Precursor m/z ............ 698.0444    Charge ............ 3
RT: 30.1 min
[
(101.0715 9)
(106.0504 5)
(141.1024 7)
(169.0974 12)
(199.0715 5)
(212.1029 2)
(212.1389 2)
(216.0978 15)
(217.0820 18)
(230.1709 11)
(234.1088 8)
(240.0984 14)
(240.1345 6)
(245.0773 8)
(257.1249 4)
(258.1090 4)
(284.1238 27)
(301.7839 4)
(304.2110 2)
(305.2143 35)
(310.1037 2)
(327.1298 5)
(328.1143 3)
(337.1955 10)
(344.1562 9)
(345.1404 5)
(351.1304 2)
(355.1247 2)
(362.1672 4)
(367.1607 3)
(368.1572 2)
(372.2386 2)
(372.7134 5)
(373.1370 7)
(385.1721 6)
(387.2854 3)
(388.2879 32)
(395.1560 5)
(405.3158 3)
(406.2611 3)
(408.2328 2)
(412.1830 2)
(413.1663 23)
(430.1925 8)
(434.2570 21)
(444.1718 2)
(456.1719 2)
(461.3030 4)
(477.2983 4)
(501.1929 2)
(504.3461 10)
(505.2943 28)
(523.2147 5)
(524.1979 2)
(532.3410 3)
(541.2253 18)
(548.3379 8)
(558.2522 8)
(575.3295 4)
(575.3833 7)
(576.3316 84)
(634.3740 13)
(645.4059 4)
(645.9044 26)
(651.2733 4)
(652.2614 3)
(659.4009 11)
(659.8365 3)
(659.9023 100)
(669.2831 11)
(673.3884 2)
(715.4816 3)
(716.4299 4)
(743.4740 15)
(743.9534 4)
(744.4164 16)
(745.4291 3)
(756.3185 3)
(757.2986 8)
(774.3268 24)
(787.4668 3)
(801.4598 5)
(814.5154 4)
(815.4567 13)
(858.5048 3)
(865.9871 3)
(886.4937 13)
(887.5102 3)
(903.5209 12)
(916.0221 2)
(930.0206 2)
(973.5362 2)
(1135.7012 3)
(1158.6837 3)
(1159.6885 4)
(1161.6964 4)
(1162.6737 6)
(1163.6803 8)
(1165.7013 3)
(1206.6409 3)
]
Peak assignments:
106.0504 y1
234.1088 y2
362.1672 y3
774.3268 y7
1206.6409 y8
434.2570 b1
505.2943 b2
576.3316 b3
673.3884 b4
744.4164 b5
815.4567 b6
886.4937 b7
659.9023 b8²⁺
743.9534 b10²⁺
801.4598 b11²⁺
865.9871 b12²⁺
930.0206 b13²⁺
216.0978 y2-H2O
217.0820 y2-NH3
344.1562 y3-H2O
345.1404 y3-NH3
756.3185 y7-H2O
757.2986 y7-NH3
406.2611 a1
477.2983 a2
548.3379 a3
716.4299 a5
787.4668 a6
858.5048 a7
141.1024 AP-CO internal
169.0974 AP internal
240.0984 EQ-H2O internal
240.1345 AAP internal
245.0773 DE internal
257.1249 QQ internal
258.1090 EQ internal
284.1238 PAD internal
355.1247 DEQ-H2O internal
373.1370 DEQ internal
413.1663 PADE internal
444.1718 ADEQ internal
501.1929 DEQQ internal
504.3461 AK[+304.2071] internal
541.2253 PADEQ internal
575.3833 AAK[+304.2071] internal
669.2831 PADEQQ internal
743.4740 PAAAK[+304.2071] internal
101.0715 imm(Q)
305.2143 cleaved tag
Shortlist:
  [+304.2071]-EAAPAAAK[+304.2071]PADEQQS (99%)
Modifications: a TMTpro tag on the N-terminus and a TMTpro tag on K8; Chemical formula: C77[13C]14H148N20[15N]4O31; Mass error: +1.0 ppm; Cleavages seen: 13 of 14; Order not fixed by the main ion series: P9-A10

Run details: The sample comes from Arabidopsis thaliana. Sample conditions: material: seedlings; medium: MS solid medium. The digest was prepared with trypsin. Peptides were fragmented with HCD and the spectra were recorded on Q Exactive HF.